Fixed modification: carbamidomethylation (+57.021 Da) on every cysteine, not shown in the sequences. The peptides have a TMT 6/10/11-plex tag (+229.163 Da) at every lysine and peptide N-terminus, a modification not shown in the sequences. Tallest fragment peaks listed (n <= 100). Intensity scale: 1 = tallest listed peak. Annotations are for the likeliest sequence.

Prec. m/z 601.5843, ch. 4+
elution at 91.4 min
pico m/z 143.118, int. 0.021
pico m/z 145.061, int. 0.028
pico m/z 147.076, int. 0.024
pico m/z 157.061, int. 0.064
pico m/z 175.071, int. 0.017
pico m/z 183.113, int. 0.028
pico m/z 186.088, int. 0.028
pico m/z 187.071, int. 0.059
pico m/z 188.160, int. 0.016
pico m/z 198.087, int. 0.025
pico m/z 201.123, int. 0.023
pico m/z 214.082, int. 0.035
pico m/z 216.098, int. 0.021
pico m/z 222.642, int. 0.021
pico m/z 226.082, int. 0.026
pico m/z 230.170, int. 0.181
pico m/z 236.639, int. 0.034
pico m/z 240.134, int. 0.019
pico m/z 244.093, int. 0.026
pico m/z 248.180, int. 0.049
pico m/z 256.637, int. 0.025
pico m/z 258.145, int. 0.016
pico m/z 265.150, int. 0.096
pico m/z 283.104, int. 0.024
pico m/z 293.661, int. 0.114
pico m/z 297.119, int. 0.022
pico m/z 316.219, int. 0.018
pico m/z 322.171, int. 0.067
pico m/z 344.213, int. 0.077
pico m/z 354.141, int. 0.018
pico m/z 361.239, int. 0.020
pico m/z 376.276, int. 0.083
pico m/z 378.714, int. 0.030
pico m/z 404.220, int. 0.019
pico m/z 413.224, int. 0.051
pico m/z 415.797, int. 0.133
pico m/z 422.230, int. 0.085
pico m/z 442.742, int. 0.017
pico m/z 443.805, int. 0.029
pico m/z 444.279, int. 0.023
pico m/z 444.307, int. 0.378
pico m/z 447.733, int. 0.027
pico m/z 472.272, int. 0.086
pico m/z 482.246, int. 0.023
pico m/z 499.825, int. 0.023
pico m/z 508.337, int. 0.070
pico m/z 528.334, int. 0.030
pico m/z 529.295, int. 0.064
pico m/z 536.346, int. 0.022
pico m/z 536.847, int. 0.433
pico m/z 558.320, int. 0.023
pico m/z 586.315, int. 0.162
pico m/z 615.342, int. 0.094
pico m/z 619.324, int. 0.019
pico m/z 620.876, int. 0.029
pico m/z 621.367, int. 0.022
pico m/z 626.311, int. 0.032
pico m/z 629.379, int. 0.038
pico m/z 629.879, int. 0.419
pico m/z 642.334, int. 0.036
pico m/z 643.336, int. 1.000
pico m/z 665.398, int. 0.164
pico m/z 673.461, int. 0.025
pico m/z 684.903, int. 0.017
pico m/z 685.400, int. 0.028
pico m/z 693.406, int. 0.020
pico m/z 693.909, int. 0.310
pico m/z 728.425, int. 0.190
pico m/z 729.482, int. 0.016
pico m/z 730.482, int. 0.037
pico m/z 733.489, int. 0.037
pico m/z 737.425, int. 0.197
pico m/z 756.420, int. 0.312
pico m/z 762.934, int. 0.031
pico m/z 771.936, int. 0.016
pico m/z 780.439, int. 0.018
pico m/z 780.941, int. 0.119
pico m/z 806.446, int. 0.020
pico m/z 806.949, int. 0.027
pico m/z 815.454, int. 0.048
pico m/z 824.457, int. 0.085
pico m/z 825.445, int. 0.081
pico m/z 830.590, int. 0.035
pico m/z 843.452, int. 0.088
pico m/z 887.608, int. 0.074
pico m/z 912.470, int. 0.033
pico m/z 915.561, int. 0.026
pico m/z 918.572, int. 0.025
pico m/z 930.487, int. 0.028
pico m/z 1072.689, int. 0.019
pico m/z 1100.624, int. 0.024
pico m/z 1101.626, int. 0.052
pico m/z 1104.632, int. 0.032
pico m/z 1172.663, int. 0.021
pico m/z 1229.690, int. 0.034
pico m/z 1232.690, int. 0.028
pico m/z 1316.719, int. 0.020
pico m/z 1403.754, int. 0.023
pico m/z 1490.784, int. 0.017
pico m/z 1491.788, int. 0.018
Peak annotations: 376.28 y1 +K, 830.59 y3 +PK, 415.80 y3^2, 887.61 y4 +G, 444.31 y4^2, 508.34 y5^2 +Q, 1072.69 y6 +G, 536.85 y6^2, 629.88 y8^2 +GE, 665.40 y9^2 +A, 693.91 y10^2 +G, 737.43 y11^2 +S, 780.94 y12^2 +S, 824.46 y13^2 +S, 344.21 b1 +N, 472.27 b2 +Q, 529.30 b3 +G, 586.32 b4 +G, 643.34 b5 +G, 756.42 b6 +L, 843.45 b7 +S, 930.49 b8 +S, 499.83 y5-NH3^2, 528.33 y6-NH3^2, 620.88 y8-H2O^2, 621.37 y8-NH3^2, 684.90 y10-H2O^2, 685.40 y10-NH3^2, 728.43 y11-H2O^2, 771.94 y12-H2O^2, 815.45 y13-H2O^2, 626.31 b5-NH3, 825.45 b7-H2O, 912.47 b8-H2O, 316.22 a1, 444.28 a2, 558.32 a4, 615.34 a5, 145.06 int(SG), 147.08 int(SS-CO), 157.06 int(SS-H2O), 175.07 int(SS), 183.11 int(LS-H2O), 186.09 int(QG), 187.07 int(GE), 198.09 int(SGA-H2O), 201.12 int(LS), 216.10 int(SGA), 226.08 int(GEG-H2O), 240.13 int(GLS-H2O), 244.09 int(GEG), 258.15 int(GLS), 230.17 intact tag
Match: NQGGGLSSSGAGEGQGPKK, 0.99
Modified residues: only the fixed ones; Calculated mass: 2402.3122 Da; Error: -1.7 ppm; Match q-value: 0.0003; Source protein: Bifunctional glutamate/proline--tRNA ligase (EPRS1, P07814); Organism: Homo sapiens; Residues whose order the peaks leave open: G12-E13, P17-K18

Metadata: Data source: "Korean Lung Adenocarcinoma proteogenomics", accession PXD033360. The sample material stems from Homo sapiens. Sample conditions: material: lung tissue; clinical group: never-smoker lung adenocarcinoma without EGFR or ALK alteration; extract: tryptic peptides, high-pH reversed-phase fraction, global proteome; fraction: 20. Digestion of the proteins employed trypsin. Spectra were acquired by HCD fragmentation; the instrument was Q Exactive.